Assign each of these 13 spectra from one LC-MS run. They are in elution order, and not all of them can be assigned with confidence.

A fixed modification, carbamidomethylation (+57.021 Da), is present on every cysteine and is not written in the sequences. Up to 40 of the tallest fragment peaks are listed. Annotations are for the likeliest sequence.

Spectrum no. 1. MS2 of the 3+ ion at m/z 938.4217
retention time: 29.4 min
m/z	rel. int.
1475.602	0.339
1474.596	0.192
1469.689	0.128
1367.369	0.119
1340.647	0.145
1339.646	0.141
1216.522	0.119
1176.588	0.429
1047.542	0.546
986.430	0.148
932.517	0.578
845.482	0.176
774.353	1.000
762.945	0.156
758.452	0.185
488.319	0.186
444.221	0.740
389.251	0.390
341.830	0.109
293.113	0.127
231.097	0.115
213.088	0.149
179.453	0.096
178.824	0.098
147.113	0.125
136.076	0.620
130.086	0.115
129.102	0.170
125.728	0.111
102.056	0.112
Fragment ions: 102.056 immonium E | 129.102 y1-H2O | 130.086 y1-NH3 | 136.076 immonium Y | 147.113 y1 | 213.088 internal PD | 231.097 internal TE | 293.113 internal EY | 389.251 y3 | 444.221 b4 | 488.319 y4 | 758.452 y7 | 774.353 b6 | 845.482 y8 | 932.517 y9 | 986.430 b8 | 1047.542 y10 | 1176.588 y11 | 1216.522 b10 | 1339.646 y12 | 1340.647 y12+i | 1474.596 b12 | 1475.602 b12+i
Proposed sequence: ASERW[Oxidation]QPDTEEEYEDSSGNVVNKK
Confidence: likely, 70%
Could also be: none of these - long shot, 30%

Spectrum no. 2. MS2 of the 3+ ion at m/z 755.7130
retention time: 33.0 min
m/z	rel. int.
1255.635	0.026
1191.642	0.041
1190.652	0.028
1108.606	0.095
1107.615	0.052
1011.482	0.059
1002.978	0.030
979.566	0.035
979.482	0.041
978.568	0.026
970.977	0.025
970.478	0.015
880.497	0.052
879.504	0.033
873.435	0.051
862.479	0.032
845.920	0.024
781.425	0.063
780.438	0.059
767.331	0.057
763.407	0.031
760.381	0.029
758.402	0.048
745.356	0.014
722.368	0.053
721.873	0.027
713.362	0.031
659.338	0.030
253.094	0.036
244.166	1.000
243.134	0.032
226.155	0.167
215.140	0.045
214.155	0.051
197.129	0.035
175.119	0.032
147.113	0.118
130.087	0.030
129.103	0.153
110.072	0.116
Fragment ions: 110.072 immonium H | 129.103 y1-H2O | 130.087 y1-NH3 | 147.113 y1 | 215.140 a2 | 226.155 y2-H2O | 243.134 b2 | 244.166 y2 | 253.094 internal HD | 659.338 y6 | 745.356 b13-H2O²⁺ | 758.402 y7 | 763.407 b7-H2O | 781.425 b7 | 845.920 b15-NH3²⁺ | 862.479 b8-H2O | 873.435 y8 | 880.497 b8 | 979.566 b9 | 1002.978 b18-NH3²⁺ | 1011.482 b18²⁺ | 1108.606 b10 | 1191.642 b11-CH4SO | 1255.635 b11
Proposed sequence: Q[Deamidated]LVARPDVVEM[Oxidation]HDVTAQDPK
Confidence: very likely, 90%
Chemical formula: C96H157N27O34S; Source protein: Splicing factor 3B subunit 2 (SF3B2, Q13435)

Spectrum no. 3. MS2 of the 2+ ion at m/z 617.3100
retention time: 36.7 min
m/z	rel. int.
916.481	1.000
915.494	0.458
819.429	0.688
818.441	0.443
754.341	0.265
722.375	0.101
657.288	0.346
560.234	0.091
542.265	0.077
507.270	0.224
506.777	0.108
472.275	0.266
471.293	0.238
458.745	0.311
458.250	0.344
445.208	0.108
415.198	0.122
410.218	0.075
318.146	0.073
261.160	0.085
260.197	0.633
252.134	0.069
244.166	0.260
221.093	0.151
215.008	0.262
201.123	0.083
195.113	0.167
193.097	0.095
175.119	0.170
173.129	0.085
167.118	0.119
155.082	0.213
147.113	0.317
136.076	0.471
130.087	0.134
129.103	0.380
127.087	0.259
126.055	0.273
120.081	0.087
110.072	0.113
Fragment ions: 127.087 internal GP-CO | 129.103 y1-H2O | 130.087 y1-NH3 | 136.076 immonium Y | 147.113 y1 | 155.082 internal GP | 167.118 internal PP-CO | 193.097 a2 | 195.113 internal PP | 221.093 b2 | 252.134 internal GPP | 260.197 y2 | 318.146 b3 | 410.218 y7²⁺ | 415.198 b4 | 445.208 internal PPSY | 458.745 y8²⁺ | 472.275 y4 | 507.270 y9²⁺ | 542.265 internal PPPSY | 560.234 internal PSYPN[Deamidated] | 657.288 internal PPSYPN[Deamidated] | 722.375 y6 | 819.429 y7 | 916.481 y8
Proposed sequence: YGPPPSYPN[Deamidated]LK
Confidence: near certain, 98%
Chemical formula: C59H84N12O17

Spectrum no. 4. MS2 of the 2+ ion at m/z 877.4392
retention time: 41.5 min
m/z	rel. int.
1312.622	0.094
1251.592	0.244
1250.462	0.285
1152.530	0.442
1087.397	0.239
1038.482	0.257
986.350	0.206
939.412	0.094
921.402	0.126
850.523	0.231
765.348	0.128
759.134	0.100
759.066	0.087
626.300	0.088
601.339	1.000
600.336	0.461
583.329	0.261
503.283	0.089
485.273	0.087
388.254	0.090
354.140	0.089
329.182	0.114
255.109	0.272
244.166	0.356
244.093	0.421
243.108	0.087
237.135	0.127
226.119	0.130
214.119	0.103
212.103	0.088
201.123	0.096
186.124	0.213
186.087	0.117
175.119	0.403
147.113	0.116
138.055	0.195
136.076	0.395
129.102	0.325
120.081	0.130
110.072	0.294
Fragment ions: 110.072 immonium H | 237.135 b2 | 485.273 y5-H2O | 503.283 y5 | 626.300 b12²⁺ | 765.348 b7 | 921.402 b9-H2O | 939.412 b9 | 1038.482 b10 | 1152.530 b11 | 1251.592 b12
Proposed sequence: HVQN[Deamidated]GLDSSVNVQGSVL
Confidence: very likely, 85%
Could also be: none of these - long shot, 15%
Chemical formula: C73H120N22O28; Source protein: Pre-mRNA-splicing regulator WTAP (WTAP, Q15007)

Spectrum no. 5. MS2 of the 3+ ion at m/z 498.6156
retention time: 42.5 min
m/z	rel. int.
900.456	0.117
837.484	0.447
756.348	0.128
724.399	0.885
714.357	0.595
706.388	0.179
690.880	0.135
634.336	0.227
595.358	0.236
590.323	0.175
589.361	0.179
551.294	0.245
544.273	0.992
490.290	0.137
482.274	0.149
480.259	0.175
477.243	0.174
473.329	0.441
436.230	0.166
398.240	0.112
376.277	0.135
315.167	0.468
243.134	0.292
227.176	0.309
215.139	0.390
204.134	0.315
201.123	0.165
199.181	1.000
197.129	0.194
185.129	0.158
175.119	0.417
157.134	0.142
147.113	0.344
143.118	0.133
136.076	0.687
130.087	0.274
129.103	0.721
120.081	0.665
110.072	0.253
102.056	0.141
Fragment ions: 102.056 immonium E | 129.103 y1-H2O | 130.087 y1-NH3 | 147.113 y1 | 199.181 a2 | 204.134 y2 | 227.176 b2 | 315.167 y3-H2O | 482.274 internal LRPD | 544.273 y5 | 634.336 y11²⁺ | 690.880 y12²⁺ | 756.348 y7
Proposed sequence: ILELLRPDPNT[Formyl]GK
Confidence: very likely, 85%
Could also be: none of these - long shot, 15%
Chemical formula: C66H112N18O21; Source protein: Splicing factor 3B subunit 3 (SF3B3, Q15393)

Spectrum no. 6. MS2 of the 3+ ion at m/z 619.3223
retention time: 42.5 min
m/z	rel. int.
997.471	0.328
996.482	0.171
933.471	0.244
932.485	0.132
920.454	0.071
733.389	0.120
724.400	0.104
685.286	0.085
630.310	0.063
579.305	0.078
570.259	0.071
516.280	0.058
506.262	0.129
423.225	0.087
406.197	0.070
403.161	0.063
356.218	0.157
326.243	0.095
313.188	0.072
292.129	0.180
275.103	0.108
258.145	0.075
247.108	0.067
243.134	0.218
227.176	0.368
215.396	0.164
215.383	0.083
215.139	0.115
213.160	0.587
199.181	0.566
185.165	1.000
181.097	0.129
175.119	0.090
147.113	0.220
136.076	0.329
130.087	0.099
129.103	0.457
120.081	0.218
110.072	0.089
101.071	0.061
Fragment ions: 101.071 immonium Q | 120.081 immonium F | 129.103 y1-H2O | 130.087 y1-NH3 | 136.076 immonium Y | 147.113 y1 | 185.165 a2 | 199.181 internal IL-CO | 213.160 b2 | 215.139 internal LE-CO | 227.176 internal IL | 243.134 internal LE | 258.145 y2-H2O | 292.129 internal YQ | 313.188 internal PSK | 326.243 b3 | 356.218 internal ILE | 406.197 y3-NH3 | 423.225 y3 | 506.262 y4-CH4SO | 570.259 y4 | 685.286 y5 | 933.471 y8-CH4SO | 997.471 y8
Proposed sequence: IVILEYQPSKN[Deamidated]M[Oxidation]FEK
Confidence: near certain, 98%
Chemical formula: C85H134N18O26S; Source protein: Splicing factor 3B subunit 3 (SF3B3, Q15393)

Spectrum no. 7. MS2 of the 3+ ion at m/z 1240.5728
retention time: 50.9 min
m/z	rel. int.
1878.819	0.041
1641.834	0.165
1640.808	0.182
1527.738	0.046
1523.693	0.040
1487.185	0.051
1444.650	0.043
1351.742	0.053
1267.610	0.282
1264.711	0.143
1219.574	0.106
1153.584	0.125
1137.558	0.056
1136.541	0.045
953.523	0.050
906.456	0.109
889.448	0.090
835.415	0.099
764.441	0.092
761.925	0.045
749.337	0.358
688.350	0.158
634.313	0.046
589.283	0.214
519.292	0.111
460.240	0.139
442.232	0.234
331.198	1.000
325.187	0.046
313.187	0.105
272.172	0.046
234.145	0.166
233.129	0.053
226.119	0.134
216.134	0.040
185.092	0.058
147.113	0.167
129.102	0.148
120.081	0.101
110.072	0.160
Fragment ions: 110.072 immonium H | 120.081 immonium F | 129.102 y1-H2O | 147.113 y1 | 185.092 internal PS | 216.134 y2-H2O | 234.145 y2 | 313.187 y3-H2O | 325.187 internal PLN | 331.198 y3 | 442.232 y4-H2O | 460.240 y4 | 519.292 internal PPPLN | 589.283 y5 | 634.313 b11²⁺ | 688.350 y6 | 749.337 b6 | 835.415 y7 | 889.448 b15²⁺ | 906.456 y8 | 1136.541 y10 | 1153.584 b10 | 1267.610 b11 | 1527.738 b13 | 1640.808 b14 | 1878.819 y17-CH4SO
Proposed sequence: N[Deamidated]GSFWRPPPLNPYLHGM[Oxidation]SEEQETEAFVEEPSK
Confidence: very likely, 85%
Could also be: none of these - long shot, 15%
Chemical formula: C166H239N41O55S; Source protein: U2 snRNP-associated SURP motif-containing protein (U2SURP, O15042)

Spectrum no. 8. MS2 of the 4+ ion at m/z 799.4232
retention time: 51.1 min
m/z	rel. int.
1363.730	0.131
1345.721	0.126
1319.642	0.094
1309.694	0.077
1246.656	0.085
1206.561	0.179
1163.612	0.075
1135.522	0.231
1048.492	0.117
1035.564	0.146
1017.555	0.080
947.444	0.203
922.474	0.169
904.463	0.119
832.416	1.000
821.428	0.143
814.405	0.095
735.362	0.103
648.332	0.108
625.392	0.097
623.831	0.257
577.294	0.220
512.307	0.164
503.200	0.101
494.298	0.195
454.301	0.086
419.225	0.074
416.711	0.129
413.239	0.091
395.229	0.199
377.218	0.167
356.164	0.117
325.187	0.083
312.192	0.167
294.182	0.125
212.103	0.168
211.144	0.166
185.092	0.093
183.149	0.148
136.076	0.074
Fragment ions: 183.149 internal PL-CO | 185.092 internal PS | 211.144 internal PL | 294.182 internal PLT-H2O | 312.192 internal PLT | 413.239 internal PLTT | 416.711 y9²⁺ | 419.225 y4 | 512.307 internal PLTTV | 577.294 y6 | 623.831 b11-H2O²⁺ | 625.392 internal PLTTVI | 648.332 y7 | 735.362 y8 | 814.405 y9-H2O | 821.428 b7 | 832.416 y9 | 904.463 b8-H2O | 922.474 b8 | 947.444 y10 | 1017.555 b9-H2O | 1035.564 b9 | 1048.492 y11 | 1135.522 y12 | 1163.612 b10 | 1206.561 y13 | 1246.656 b11-H2O | 1319.642 y14 | 1345.721 b12-H2O | 1363.730 b12
Proposed sequence: NQQLHTVTLQTVPLTTVIASTDPSAGTGSQK isolated at M+1
Confidence: near certain, 99%
Chemical formula: C136H229N39O49; Source protein: ETS-related transcription factor Elf-1 (ELF1, P32519)

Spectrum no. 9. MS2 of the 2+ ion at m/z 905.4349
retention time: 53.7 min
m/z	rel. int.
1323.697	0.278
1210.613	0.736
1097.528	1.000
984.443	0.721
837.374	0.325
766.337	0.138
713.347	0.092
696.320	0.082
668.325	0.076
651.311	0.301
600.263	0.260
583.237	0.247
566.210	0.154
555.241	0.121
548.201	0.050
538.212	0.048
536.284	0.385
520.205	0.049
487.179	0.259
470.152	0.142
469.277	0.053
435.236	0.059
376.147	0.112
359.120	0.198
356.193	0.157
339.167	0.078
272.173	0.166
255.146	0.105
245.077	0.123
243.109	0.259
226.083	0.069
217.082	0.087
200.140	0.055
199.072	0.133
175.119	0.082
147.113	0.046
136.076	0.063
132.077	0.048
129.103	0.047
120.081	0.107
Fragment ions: 120.081 immonium F | 136.076 immonium Y | 175.119 y1 | 217.082 a2 | 243.109 internal NQ | 245.077 b2 | 255.146 y2-NH3 | 272.173 y2 | 356.193 internal NQL | 359.120 b3 | 435.236 y3 | 469.277 internal NQLI | 470.152 b4-NH3 | 487.179 b4 | 536.284 y4 | 583.237 b5-NH3 | 600.263 b5 | 651.311 y5 | 696.320 b6-NH3 | 713.347 b6 | 766.337 y6 | 837.374 y7 | 984.443 y8 | 1097.528 y9 | 1210.613 y10 | 1323.697 y11
Proposed sequence: N[Deamidated]ENQLIIFADDTYPR
Confidence: likely, 80%
Could also be: NEN[Deamidated]QLIIFADDTYPR - long shot, 15%

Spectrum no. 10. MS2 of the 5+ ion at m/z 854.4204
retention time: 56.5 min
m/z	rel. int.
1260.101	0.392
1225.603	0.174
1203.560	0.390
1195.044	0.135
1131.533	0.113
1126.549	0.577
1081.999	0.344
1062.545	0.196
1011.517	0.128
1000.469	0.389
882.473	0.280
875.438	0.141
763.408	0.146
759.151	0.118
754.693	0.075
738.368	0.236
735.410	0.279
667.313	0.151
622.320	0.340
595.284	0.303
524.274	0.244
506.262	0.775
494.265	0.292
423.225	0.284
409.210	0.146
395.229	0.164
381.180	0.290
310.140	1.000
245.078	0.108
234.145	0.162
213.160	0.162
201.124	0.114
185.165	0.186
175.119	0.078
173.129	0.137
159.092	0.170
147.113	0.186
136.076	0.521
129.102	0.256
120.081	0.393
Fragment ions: 120.081 immonium F | 129.102 y1-H2O | 136.076 immonium Y | 147.113 y1 | 159.092 immonium W | 173.129 internal TV-CO | 201.124 internal TV | 234.145 y2 | 245.078 internal ED | 310.140 internal PPD | 381.180 y3 | 423.225 internal LPPD | 494.265 y4 | 506.262 y8²⁺ | 524.274 internal PPDIT | 622.320 y5 | 667.313 b17³⁺ | 735.410 y6 | 754.693 b19³⁺ | 882.473 y7 | 1000.469 b17²⁺ | 1011.517 y8 | 1062.545 y9-CH4SO | 1081.999 b18²⁺ | 1126.549 y9 | 1131.533 b19²⁺ | 1195.044 b21-NH3²⁺ | 1203.560 b21²⁺ | 1225.603 y10 | 1260.101 b22²⁺
Proposed sequence: KAESGWFHVEEDRNTNVYVSGLPPDITVDEFIQLM[Oxidation]SK isolated at M+1
Confidence: very likely, 90%
Chemical formula: C190H288N48O62S; Source protein: 17S U2 SnRNP complex component HTATSF1 (HTATSF1, O43719)

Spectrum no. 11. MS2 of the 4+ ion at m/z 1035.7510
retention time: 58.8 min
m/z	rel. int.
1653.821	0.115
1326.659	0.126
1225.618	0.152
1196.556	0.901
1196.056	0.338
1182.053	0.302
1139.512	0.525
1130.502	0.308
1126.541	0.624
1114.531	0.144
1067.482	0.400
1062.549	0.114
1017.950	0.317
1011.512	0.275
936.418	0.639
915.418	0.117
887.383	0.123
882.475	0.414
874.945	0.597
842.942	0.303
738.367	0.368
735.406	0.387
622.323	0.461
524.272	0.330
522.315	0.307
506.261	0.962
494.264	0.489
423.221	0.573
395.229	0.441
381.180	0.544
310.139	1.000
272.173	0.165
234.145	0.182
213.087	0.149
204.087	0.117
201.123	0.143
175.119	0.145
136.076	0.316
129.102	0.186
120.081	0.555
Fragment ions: 120.081 immonium F | 129.102 y1-H2O | 136.076 immonium Y | 201.123 internal TV | 213.087 internal PD | 234.145 y2 | 310.139 internal PPD | 381.180 y3 | 423.221 internal LPPD | 494.264 y4 | 506.261 y8²⁺ | 524.272 internal PPDIT | 622.323 y5 | 735.406 y6 | 842.942 y15-CH4SO²⁺ | 874.945 y15²⁺ | 882.475 y7 | 936.418 b16²⁺ | 1011.512 y8 | 1017.950 b17²⁺ | 1062.549 y9-CH4SO | 1067.482 b18²⁺ | 1126.541 y9 | 1130.502 b20-H2O²⁺ | 1139.512 b20²⁺ | 1196.056 b21²⁺ | 1196.556 b21²⁺+i | 1225.618 y10 | 1326.659 y11 | 1653.821 y29-H2O²⁺
Proposed sequence: AESGWFHVEEDRNTNVYVSGLPPDITVDEFIQLM[Oxidation]SK isolated at M+1
Confidence: very likely, 90%
Chemical formula: C184H276N46O61S; Source protein: 17S U2 SnRNP complex component HTATSF1 (HTATSF1, O43719)

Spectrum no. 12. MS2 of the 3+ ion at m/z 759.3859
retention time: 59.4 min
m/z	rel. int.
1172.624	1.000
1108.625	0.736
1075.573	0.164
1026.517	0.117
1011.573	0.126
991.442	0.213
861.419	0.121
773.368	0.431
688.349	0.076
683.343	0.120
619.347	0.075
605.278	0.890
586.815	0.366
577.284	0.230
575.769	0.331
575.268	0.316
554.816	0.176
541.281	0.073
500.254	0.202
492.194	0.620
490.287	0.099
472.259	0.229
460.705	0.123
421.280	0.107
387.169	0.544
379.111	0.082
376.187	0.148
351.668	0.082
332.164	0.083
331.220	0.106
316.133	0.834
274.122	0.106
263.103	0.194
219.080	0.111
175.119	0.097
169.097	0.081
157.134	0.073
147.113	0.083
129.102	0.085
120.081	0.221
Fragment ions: 129.102 y1-H2O | 147.113 y1 | 274.122 b2 | 421.280 internal IPPL | 490.287 y4 | 554.816 y10-CH4SO²⁺ | 586.815 y10²⁺ | 683.343 internal PPLIM[Oxidation]D | 688.349 y6-CH4SO | 991.442 b9 | 1011.573 y9-CH4SO | 1075.573 y9 | 1108.625 y10-CH4SO | 1172.624 y10
Proposed sequence: ICMAIPAM[Dioxidation]AIPPLIM[Oxidation]DTLEK
Confidence: long shot, 20%
Could also be: ICM[Dioxidation]AIPAMAIPPLIM[Oxidation]DTLEK - long shot, 20%; none of these - toss-up, 60%

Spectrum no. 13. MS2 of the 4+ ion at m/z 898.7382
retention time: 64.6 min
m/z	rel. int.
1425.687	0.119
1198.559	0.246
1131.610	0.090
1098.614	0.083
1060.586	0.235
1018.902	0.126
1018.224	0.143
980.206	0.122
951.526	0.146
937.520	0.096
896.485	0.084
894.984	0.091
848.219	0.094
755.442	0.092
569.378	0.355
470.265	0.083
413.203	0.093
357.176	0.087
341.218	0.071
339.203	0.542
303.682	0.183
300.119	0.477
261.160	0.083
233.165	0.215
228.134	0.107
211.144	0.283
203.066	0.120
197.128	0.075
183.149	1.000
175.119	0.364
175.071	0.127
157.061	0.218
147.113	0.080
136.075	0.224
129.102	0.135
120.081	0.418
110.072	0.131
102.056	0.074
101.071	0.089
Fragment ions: 101.071 immonium Q | 102.056 immonium E | 110.072 immonium H | 120.081 immonium F | 175.071 a2 | 175.119 y1 | 203.066 b2 | 300.119 b3 | 339.203 internal PIQ | 341.218 internal LQV | 413.203 b4 | 569.378 y5 | 755.442 y7
Proposed sequence: SDPIQLEIHRGWLLLQVSSRVFMEGEPLALR isolated at M+2
Confidence: toss-up, 55%
Could also be: none of these - toss-up, 45%

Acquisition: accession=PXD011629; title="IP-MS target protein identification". Experimental condition: material: SDS-PAGE gel band of immunoprecipitate; treatment: immunoprecipitation with monoclonal antibody; extract: antibody pull-down, in-gel digest. Proteins were subjected to digestion with trypsin. Method used for fragmentation: HCD.